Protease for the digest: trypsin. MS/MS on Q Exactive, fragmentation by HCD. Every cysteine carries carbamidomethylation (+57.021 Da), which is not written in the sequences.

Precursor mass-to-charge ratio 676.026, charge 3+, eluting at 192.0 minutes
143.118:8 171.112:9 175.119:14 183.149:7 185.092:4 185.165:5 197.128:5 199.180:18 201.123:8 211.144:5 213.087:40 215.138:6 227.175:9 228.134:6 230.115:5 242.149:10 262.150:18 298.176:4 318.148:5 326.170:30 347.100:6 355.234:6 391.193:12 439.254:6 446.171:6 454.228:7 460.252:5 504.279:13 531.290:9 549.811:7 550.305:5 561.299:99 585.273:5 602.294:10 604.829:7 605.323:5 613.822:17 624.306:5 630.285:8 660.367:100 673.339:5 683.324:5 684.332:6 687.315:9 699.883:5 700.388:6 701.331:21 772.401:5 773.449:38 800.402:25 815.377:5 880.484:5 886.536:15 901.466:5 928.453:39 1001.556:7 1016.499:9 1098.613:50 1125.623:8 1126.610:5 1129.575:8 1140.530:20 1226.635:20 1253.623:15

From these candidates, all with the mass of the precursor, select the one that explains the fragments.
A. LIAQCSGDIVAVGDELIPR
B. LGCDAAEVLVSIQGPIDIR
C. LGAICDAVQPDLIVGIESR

C, peptide LGAICDAVQPDLIVGIESR. Matched b and y ion counts: 3 for A, 3 for B and 20 for C.

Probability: 0.99
Peak identities:
- 660.367: y6
- 561.299: y5
- 1098.613: y10
- 213.087: internal-PD
- 928.453: b9
- 773.449: y7
- 326.170: internal-PDL
- 800.402: b8
- 701.331: b7
- 1140.530: b11
- 262.150: y2
- 199.180: internal-LI-CO
- 1253.623: b12
- 886.536: y8
- 175.119: y1
- 504.279: y4
- 391.193: y3
- 242.149: b3
- 602.294: a6
- 227.175: internal-LI
- 171.112: b2
- 143.118: a2
- 630.285: b6
- 549.811: y10^2+
- 454.228: internal-QPDL
- 604.829: y11-H2O^2+
- 1001.556: y9
- 439.254: internal-PDLI
- 347.100: internal-CDA
- 228.134: internal-VQ
- 446.171: internal-CDAV
- 355.234: b4
- 683.324: b7-H2O
- 605.323: y11-NH3^2+
- 772.401: a8
- 185.092: internal-PD-CO